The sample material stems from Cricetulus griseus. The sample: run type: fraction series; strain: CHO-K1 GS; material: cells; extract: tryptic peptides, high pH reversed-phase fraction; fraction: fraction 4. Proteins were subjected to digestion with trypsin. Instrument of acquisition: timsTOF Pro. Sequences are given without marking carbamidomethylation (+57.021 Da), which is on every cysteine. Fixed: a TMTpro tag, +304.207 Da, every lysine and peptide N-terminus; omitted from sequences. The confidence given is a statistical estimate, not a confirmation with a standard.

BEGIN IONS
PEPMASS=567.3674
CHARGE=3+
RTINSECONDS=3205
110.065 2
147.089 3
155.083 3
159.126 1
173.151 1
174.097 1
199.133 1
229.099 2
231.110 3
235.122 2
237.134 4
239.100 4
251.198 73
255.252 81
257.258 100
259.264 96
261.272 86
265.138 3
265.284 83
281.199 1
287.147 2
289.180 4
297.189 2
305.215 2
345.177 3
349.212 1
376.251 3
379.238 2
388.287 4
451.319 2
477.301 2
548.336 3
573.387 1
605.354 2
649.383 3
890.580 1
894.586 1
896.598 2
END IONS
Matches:
1. ATATPAKK [0.90]
PTMs: only the fixed ones
Molecular formula: C58[13C]21H137N13[15N]6O20
Calculated monoisotopic mass: 1699.0814 Da
Precursor mass error: -0.6 ppm
Bonds covered: 5 of 7
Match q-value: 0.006
Measured neutral mass: 1699.080 Da
Residues the ladder does not order: P5-K7
Ion assignments: 305.215 whole tag; 376.251 b1; 451.319 y1; 477.301 b2; 548.336 b3; 649.383 b4